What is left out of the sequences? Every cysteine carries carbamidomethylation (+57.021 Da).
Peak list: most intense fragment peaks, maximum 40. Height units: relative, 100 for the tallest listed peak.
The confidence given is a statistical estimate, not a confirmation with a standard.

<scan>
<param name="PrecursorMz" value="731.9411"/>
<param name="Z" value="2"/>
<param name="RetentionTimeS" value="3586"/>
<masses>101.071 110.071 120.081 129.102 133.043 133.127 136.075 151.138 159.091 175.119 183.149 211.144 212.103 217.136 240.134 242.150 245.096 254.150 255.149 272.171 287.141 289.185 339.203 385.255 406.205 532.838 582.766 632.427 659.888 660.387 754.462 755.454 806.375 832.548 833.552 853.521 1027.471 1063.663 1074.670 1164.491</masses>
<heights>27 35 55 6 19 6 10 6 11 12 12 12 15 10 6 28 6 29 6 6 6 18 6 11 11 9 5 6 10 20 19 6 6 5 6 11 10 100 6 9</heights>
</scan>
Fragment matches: Imm-Q = 101.071; y(1) = 175.119; int. AAV = 242.150; b(3)-H2O = 254.150; y(2) = 272.171; int. LQP = 339.203; y(3) = 385.255; y(7) = 754.462; y(8) = 853.521; y(10) = 1063.663
Peptide candidates:
#1 ASLQPLVQAAVLPR (prob. 0.90)
Mods: none
Calculated mass: 1461.8667 Da
Precursor error: +0.6 ppm
Cleavages seen: 6 of 13
Taxon: Homo sapiens
Observed mass: 1461.868 Da

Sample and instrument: Source species: Homo sapiens. Sample details: strain: HCA2-hTert; material: primary fibroblasts; genotype: ATG5 knockout; treatment: heavy SILAC labeling (13C6 Arg, 13C6 Lys); time: 4 days of labeling; medium: SILAC MEM with 15% dialyzed FBS; setting: confluent quiescent culture; fraction: 8. MS2 fragmentation method: HCD.